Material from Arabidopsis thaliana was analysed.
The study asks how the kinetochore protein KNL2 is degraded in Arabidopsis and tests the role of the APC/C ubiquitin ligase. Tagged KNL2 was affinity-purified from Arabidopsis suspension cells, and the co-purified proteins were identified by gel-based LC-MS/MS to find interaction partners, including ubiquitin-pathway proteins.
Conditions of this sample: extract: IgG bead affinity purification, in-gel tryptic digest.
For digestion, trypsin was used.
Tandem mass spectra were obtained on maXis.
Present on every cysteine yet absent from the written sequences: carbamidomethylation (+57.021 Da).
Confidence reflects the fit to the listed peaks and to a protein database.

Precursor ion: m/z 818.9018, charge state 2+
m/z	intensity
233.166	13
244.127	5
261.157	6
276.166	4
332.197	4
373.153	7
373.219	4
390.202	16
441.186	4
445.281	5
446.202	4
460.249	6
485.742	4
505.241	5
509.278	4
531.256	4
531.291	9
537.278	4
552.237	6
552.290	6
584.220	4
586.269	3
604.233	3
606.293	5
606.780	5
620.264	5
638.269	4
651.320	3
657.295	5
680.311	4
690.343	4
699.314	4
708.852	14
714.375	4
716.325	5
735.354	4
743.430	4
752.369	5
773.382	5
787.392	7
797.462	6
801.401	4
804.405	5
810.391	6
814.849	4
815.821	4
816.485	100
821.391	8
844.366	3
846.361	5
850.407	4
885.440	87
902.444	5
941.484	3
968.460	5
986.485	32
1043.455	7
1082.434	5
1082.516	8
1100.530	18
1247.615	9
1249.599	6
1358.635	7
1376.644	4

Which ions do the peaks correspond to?
233.166 a2, 261.157 b2, 332.197 y3, 390.202 b3, 460.249 y4, 509.278 a4, 531.291 y5, 537.278 b4, 651.320 b5, 680.311 y12-NH3^2+, 752.369 b6, 810.391 precursor-NH3^2+, 885.440 y8, 986.485 y9, 1082.516 y10-H2O, 1100.530 y10, 1247.615 y11, 1358.635 y12-H2O, 1376.644 y12

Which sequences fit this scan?
FIEFNTPQEAQNAK
Certainty: 99%
Alternative assignments: none

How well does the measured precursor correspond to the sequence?
Referenced to the computed m/z of 818.9019, the error is -0.1 ppm.

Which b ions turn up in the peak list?
b2, b3, b4, b5 and b6.

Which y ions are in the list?
y3, y4, y5, y8, y9, y10, y11 and y12.

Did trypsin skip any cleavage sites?
Missed sites: 0.